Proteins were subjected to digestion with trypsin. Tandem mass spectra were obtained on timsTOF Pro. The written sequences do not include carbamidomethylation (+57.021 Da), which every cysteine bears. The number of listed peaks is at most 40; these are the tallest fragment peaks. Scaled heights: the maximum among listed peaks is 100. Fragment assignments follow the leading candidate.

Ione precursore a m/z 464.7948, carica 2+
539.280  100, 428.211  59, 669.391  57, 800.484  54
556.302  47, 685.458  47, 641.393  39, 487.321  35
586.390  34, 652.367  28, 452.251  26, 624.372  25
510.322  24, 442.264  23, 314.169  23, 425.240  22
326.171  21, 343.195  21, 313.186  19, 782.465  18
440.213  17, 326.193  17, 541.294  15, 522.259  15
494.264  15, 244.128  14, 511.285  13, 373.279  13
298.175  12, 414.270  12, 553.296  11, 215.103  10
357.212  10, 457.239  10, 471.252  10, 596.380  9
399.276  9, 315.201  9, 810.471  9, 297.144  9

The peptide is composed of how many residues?
Residues: 8.

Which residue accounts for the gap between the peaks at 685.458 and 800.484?
The gap amounts to 115.026; the matching residue is aspartate (D) at residue mass 115.027.

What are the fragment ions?
y3 +ILK (373.28); y4 +N (487.32); y5 +V (586.39); y6 +V (685.46); y7 +D (800.48); b2 +KD (244.13); b3 +V (343.20); b4 +V (442.26); b5 +N (556.30); b6 +I (669.39); b7 +L (782.47); b3-NH3 (326.17); b4-NH3 (425.24); b5-NH3 (539.28); b6-NH3 (652.37); b6-H2O++ (326.19); a3 (315.20); a4 (414.27); a6 (641.39); internal DV (215.10); internal VVN (313.19); internal DVV (314.17); internal DVVN (428.21)

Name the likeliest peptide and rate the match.
KDVVNILK (prob. 99%)

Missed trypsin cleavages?
1: after K1.

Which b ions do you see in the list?
b2, b3, b4, b5, b6 and b7.

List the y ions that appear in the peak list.
y3, y4, y5, y6 and y7.

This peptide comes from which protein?
Serotransferrin (B3GPN2, Cyprinus carpio), residues 594 to 601 (other genes whose proteins hold it: 2).